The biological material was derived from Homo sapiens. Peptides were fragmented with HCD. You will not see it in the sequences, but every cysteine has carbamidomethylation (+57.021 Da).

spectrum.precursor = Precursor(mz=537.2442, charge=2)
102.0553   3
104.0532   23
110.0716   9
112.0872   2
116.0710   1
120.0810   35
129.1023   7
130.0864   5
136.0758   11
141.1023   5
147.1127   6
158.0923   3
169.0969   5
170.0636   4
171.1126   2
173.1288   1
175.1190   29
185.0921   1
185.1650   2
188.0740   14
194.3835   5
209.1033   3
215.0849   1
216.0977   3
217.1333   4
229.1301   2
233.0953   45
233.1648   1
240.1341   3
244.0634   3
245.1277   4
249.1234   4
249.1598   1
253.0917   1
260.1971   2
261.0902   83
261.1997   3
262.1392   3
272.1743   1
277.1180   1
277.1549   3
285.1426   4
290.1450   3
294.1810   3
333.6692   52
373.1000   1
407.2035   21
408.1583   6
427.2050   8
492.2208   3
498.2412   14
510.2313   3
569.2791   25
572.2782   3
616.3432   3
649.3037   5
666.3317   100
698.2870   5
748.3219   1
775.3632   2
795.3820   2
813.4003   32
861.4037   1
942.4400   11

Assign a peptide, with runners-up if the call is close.
MEFPAAHDR
Confidence: 99%

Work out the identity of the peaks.
102.0553 immonium E, 104.0532 immonium M, 110.0716 immonium H, 112.0872 immonium R-NH3, 120.0810 immonium F, 141.1023 PA-CO internal, 158.0923 y1-NH3, 169.0969 PA internal, 175.1190 y1, 209.1033 AH internal, 217.1333 FP-CO internal, 233.0953 a2, 240.1341 PAA internal, 245.1277 FP internal, 249.1234 EF-CO internal, 253.0917 HD internal, 261.0902 b2, 277.1180 EF internal, 285.1426 y5²⁺, 290.1450 y2, 333.6692 y6²⁺, 407.2035 y7²⁺, 408.1583 b3, 427.2050 y3, 492.2208 PAAHD internal, 498.2412 y4, 569.2791 y5, 649.3037 y6-NH3, 666.3317 y6, 795.3820 y7-H2O, 813.4003 y7, 942.4400 y8

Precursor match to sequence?
Taking 537.2453 as the calculated m/z, the error equals -2.0 ppm.

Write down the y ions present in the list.
y1, y2, y3, y4, y5, y6, y7 and y8.